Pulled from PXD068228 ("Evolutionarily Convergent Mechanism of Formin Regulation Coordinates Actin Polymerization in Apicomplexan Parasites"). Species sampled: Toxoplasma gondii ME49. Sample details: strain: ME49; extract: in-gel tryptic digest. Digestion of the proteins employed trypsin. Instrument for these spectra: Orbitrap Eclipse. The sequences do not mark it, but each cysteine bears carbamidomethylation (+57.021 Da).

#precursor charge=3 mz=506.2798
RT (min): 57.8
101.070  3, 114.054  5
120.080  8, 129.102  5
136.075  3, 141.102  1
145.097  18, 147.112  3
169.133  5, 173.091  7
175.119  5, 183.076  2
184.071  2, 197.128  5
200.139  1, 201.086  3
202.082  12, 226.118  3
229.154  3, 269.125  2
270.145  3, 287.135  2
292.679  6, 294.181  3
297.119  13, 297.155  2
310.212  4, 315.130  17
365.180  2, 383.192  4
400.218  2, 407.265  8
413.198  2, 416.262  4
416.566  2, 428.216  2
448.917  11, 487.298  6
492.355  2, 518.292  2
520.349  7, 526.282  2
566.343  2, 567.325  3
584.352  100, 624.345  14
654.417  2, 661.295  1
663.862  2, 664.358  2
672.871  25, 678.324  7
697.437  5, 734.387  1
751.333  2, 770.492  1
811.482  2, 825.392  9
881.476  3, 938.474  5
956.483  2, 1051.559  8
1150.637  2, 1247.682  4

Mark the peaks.
y1 +K 147.112
y4 +ENK 518.292
y5 +C 678.324
y6 +F 825.392
y6++ 413.198
y7 +I 938.474
y8 +L 1051.559
y8++ 526.282
y9 +V 1150.637
y10 +P 1247.682
y10++ 624.345
y10+++ 416.566
y11++ +P 672.871
y11+++ 448.917
b2 +TA 173.091
b3 +P 270.145
y1-H2O 129.102
y5-NH3 661.295
y11-H2O++ 663.862
y11-NH3++ 664.358
a2 145.097
int. PPV 294.181
int. PVL 310.212
int. PPVL 407.265
int. PPVLI 520.349
imm F 120.080

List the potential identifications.
1) TAPPVLIFCENKK	99%